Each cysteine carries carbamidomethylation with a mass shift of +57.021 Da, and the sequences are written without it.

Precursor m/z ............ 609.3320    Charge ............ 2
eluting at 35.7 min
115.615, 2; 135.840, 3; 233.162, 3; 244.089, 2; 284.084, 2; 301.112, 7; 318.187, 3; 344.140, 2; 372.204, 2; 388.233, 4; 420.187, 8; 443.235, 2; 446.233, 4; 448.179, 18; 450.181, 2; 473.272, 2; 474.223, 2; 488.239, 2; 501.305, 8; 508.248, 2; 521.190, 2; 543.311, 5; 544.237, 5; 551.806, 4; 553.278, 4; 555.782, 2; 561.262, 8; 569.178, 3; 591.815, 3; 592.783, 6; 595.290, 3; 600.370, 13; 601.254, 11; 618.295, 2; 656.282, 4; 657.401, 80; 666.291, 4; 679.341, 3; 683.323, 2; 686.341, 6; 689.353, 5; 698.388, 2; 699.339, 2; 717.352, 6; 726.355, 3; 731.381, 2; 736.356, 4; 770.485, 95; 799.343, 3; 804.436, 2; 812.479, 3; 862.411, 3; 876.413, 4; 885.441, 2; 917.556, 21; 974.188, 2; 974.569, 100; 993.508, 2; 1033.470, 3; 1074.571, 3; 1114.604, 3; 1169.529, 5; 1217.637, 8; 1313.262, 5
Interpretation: DQGFLGVINVR
Estimated probability: 99%
Other contenders: none in contention
Chemical formula: C54H88N16O16 | Intensity explained: 74% | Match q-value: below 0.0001 | Source protein: HECT-type E3 ubiquitin transferase (PDIGIT_LOCUS11838, A0A9W4XS71) | Measured neutral mass: 1216.649 Da
Assignments: [(974.569, "y(9)"), (770.485, "y(7)"), (657.401, "y(6)"), (917.556, "y(8)"), (448.179, "b(4)"), (600.370, "y(5)"), (601.254, "b(6)-NH3"), (501.305, "y(4)"), (420.187, "a(4)"), (561.262, "b(5)"), (301.112, "b(3)"), (717.352, "b(7)"), (543.311, "y(10)-NH3(2+)"), (689.353, "a(7)"), (544.237, "b(5)-NH3"), (388.233, "y(3)"), (244.089, "b(2)"), (699.339, "b(7)-H2O"), (284.084, "b(3)-NH3")]

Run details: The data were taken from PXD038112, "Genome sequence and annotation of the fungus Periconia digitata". Sample source (organism): Periconia digitata. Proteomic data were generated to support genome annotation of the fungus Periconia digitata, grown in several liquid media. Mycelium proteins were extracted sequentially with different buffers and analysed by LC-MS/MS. Conditions of this sample: strain: Y3 (CNCM I-4278); material: mycelium. Digestion protease: trypsin. Instrument = timsTOF Pro.